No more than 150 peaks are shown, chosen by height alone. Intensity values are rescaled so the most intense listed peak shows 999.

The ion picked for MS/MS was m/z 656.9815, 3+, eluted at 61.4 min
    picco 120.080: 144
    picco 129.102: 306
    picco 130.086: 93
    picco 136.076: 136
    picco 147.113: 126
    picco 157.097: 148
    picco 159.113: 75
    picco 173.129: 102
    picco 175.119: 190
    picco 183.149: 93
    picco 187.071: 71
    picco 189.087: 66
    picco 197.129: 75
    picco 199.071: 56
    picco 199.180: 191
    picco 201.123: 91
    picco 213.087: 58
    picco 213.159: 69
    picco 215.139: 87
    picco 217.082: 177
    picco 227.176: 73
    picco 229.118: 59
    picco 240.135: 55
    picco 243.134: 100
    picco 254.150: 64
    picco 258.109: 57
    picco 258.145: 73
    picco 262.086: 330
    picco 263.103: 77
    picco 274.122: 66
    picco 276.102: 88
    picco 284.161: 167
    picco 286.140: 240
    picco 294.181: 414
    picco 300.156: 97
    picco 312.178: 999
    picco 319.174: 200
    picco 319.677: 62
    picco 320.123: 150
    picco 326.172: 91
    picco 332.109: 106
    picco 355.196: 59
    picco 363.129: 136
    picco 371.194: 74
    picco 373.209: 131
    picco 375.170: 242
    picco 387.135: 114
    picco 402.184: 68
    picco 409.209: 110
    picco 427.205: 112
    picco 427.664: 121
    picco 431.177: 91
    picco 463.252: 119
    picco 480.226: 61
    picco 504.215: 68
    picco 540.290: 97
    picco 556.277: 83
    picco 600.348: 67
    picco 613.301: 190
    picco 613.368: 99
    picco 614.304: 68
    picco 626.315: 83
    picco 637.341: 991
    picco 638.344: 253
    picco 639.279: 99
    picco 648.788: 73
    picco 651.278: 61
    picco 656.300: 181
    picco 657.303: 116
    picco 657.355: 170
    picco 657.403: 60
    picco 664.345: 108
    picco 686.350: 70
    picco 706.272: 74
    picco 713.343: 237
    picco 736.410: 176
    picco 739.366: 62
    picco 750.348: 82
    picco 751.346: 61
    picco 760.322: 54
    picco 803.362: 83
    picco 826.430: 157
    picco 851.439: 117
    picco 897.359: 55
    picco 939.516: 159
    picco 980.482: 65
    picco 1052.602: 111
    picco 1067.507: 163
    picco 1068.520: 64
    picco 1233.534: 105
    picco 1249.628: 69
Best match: VGELEQM[Oxidation]VSEDVPLDHR
Chance of being right: 99%
Mods: oxidation on M7; Precursor mass error: -1.6 ppm; Matched intensity: 43%; From protein: Vigilin (HDLBP, Q00341); Location: 1121-1137; Taxon: Homo sapiens
What each peak is:
| m/z | ion |
|---|---|
| 129.102 | a2+ |
| 157.097 | b2+ |
| 175.119 | y1+ |
| 258.145 | a3+ |
| 286.140 | b3+ |
| 300.156 | GEL internal |
| 312.178 | y2+ |
| 319.174 | y5++ |
| 319.677 | y5++ 13C |
| 326.172 | PLD internal |
| 332.109 | SED internal |
| 371.194 | LEQ internal |
| 375.170 | QM[Oxidation]V internal |
| 427.205 | y3+ |
| 431.177 | VSED internal |
| 504.215 | EQM[Oxidation]V internal |
| 540.290 | y4+ |
| 637.341 | y5+ |
| 638.344 | y5+ 13C |
| 736.410 | y6+ |
| 739.366 | b7-CH4SO+ |
| 803.362 | b7+ |
| 851.439 | y7+ |
| 980.482 | y8+ |
| 1067.507 | y9+ |
| 1068.520 | y9+ 13C |
| 1233.534 | b11+ |

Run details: The sample is from Homo sapiens. Sample conditions: clinical group: histologically normal; time: fetal; material: liver; extract: basic reversed-phase peptide fractionation; method: basic reversed-phase fractionation, LTQ Orbitrap Elite; fraction: 20. Dissociation method: HCD.